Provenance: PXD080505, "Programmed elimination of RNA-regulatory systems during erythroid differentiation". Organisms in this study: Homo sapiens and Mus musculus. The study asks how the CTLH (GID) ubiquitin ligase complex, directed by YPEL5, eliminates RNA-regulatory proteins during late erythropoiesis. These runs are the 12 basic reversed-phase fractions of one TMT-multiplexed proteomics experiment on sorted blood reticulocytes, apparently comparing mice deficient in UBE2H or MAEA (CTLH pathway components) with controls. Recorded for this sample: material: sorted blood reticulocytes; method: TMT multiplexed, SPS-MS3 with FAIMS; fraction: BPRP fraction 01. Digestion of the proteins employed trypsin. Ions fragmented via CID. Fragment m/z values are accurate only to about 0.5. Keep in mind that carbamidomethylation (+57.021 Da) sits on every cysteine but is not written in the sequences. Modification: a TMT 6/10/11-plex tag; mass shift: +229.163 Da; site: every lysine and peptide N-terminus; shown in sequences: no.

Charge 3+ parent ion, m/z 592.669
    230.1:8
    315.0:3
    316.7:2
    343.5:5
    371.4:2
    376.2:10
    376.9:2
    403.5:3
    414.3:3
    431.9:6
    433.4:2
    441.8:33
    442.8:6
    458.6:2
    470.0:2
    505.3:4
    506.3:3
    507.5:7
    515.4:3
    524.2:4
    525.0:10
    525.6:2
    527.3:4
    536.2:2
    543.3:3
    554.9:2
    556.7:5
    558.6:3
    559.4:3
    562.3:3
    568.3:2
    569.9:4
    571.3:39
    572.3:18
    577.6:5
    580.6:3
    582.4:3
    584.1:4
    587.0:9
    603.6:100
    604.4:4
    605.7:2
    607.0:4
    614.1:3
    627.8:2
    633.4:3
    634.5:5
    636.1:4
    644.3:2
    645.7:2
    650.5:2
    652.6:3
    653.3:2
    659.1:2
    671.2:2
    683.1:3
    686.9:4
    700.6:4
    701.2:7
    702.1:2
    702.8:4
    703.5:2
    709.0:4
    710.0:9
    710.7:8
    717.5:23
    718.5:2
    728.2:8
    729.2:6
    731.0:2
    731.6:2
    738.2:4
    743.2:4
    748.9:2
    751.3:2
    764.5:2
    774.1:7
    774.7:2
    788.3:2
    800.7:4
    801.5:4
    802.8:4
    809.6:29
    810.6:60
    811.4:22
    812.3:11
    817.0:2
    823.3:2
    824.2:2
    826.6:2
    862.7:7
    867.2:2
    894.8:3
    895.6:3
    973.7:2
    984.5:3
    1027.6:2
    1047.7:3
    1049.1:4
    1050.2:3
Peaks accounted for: [(376.2, "y1"), (505.3, "y2"), (633.4, "y3"), (603.6, "y8^2+"), (717.5, "y10^2+"), (571.3, "b3"), (587.0, "prec-H2O^3+")]
Proposed sequence: IVEPPENIQEK with a sodium ion in place of a proton (+21.982 Da) (unlocalised)
Confidence: probable
Observed mass: 1774.985 Da